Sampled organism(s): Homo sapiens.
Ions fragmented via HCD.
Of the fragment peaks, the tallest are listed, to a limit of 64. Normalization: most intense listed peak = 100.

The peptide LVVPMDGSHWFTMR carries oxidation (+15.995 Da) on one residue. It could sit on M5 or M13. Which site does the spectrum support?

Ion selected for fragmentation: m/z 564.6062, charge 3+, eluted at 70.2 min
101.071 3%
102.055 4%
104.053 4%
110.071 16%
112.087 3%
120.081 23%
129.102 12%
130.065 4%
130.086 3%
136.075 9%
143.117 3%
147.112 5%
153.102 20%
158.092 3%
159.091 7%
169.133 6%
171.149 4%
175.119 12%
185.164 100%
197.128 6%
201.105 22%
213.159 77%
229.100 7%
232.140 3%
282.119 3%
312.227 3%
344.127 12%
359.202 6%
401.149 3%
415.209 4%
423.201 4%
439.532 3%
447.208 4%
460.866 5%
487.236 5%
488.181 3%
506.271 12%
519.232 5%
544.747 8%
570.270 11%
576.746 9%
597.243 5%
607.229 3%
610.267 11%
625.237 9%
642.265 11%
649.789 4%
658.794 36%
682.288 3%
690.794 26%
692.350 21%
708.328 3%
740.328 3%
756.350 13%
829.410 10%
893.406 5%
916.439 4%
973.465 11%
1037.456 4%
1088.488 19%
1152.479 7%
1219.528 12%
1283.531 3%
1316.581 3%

There is a fit between y4 at 570.270, y9++ at 576.746 and y5 at 756.350 and M13, and none between y4 at 570.270, y9++ at 576.746 and y5 at 756.350 and M5. The answer is M13, corresponding to LVVPMDGSHWFTM(ox)R.

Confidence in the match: secure, 99%
Peak annotations: y1 = 175.119; y3 = 423.201; y4 = 570.270; y5 = 756.350; y6 = 893.406; y6++ = 447.208; y8 = 1037.456; y8++ = 519.232; y9 = 1152.479; y9++ = 576.746; y10 = 1283.531; y10++ = 642.265; y11++ = 690.794; y11+++ = 460.866; y12++ = 740.328; b2 = 213.159; b3 = 312.227; y1-NH3 = 158.092; y3-CH4SO = 359.202; y4-CH4SO = 506.271; y5-CH4SO = 692.350; y6-CH4SO = 829.410; y6-CH4SO++ = 415.209; y7-CH4SO = 916.439; y8-CH4SO = 973.465; y8-CH4SO++ = 487.236; y9-CH4SO = 1088.488; y9-CH4SO++ = 544.747; y10-CH4SO = 1219.528; y10-CH4SO++ = 610.267; y11-CH4SO = 1316.581; y11-CH4SO++ = 658.794; y11-NH3++ = 682.288; y12-CH4SO++ = 708.328; a2 = 185.164; internal-VP-CO = 169.133; internal-VP = 197.128; internal-PM-CO = 201.105; internal-PM = 229.100; internal-GSH = 282.119; internal-PMD = 344.127; internal-PMDG = 401.149; internal-PMDGS = 488.181; internal-PMDGSH = 625.237; imm M = 104.053; imm H = 110.071; imm R-NH3 = 112.087; imm F = 120.081; imm W = 159.091